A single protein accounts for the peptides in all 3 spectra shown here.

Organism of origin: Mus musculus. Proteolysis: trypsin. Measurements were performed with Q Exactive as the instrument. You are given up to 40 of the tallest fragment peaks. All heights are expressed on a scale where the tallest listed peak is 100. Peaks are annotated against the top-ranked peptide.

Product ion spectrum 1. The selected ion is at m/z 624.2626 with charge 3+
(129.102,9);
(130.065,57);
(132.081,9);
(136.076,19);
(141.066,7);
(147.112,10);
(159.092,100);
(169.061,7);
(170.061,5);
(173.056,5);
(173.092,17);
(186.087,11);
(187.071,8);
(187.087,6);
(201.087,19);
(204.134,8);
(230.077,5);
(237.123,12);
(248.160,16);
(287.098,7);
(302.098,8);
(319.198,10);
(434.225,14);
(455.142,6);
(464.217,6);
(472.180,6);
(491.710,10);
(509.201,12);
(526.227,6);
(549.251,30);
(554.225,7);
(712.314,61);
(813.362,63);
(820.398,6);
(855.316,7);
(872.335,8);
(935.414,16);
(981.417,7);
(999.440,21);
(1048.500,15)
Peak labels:
y1 +K	147.112
y2 +T	248.160
y3 +A	319.198
y4 +D	434.225
y5 +D	549.251
y6 +Y	712.314
y7 +T	813.362
y8 +W	999.440
b2 +AN	186.087
b5 +DNG	472.180
b9	872.335
y1-18	129.102
y8-17^2	491.710
b2-17	169.061
b6-17	554.225
b9-17	855.316
int DG	173.056
int AT	173.092
int GE	187.071
int ND	230.077
int DNG	287.098
int DGE	302.098
immonium Y	136.076
immonium W	159.092
Best hit: ANDNGVDGEWTYDDATK 99%

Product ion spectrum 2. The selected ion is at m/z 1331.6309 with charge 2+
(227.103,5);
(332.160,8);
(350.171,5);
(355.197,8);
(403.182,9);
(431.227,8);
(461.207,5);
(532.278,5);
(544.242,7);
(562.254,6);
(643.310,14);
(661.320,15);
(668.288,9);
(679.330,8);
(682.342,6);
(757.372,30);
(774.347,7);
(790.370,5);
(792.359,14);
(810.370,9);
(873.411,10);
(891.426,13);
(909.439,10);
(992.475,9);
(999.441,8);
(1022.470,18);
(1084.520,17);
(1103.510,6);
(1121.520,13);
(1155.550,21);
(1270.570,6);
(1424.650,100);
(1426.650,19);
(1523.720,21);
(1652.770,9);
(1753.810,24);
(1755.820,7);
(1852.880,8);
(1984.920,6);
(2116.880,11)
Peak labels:
y4	403.182
y7 +PEK	757.372
y10 +PTE	1084.520
y11 +A	1155.550
y12 +D	1270.570
y14 +PG	1424.650
y15 +V	1523.720
y16 +E	1652.770
y17 +T	1753.810
y18 +V	1852.880
b3 +TFT	350.171
b6 +VTE	679.330
b7 +M	810.370
b8 +V	909.439
b3-18	332.160
b4-18	431.227
b5-18	532.278
b6-18	661.320
b7-18	792.359
b8-18	891.426
b10-18	1121.520
b19-18	1984.920
int EP	227.103
int PEK	355.197
int VTEM	461.207
int PTEPEK	682.342
Best hit: TFTVTEMVTEVPGDAPTEPEKPEAS 99%

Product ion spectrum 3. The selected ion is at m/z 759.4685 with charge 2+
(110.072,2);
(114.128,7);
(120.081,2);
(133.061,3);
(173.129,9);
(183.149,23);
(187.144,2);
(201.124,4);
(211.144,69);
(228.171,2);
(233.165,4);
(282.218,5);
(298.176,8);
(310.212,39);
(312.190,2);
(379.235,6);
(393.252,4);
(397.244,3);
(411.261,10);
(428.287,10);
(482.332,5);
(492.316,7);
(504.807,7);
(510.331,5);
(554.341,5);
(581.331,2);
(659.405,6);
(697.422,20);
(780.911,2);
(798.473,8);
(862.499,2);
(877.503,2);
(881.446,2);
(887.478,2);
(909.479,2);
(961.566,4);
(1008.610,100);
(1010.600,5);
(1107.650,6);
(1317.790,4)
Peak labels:
y4	428.287
y7 +PAT	697.422
y8 +T	798.473
y10 +PL	1008.610
y10^2	504.807
y11^2 +V	554.341
y13^2 +PL	659.405
b2 +SI	201.124
b3 +P	298.176
b4 +L	411.261
b5 +V	510.331
b4-18	393.252
b5-18	492.316
a2	173.129
a5	482.332
int IP-28	183.149
int IP	211.144
int PLV	310.212
int PLT	312.190
int PLTPAT	581.331
Best hit: SIPLVPLTPATPIAK 99%

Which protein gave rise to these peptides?
Immunoglobulin G-binding protein G (spg, P06654, Streptococcus sp.).

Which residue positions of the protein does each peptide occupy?
ANDNGVDGEWTYDDATK (260-276), TFTVTEMVTEVPGDAPTEPEKPEAS (347-371), SIPLVPLTPATPIAK (371-385).

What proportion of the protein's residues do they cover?
56 out of 448 residues (12%).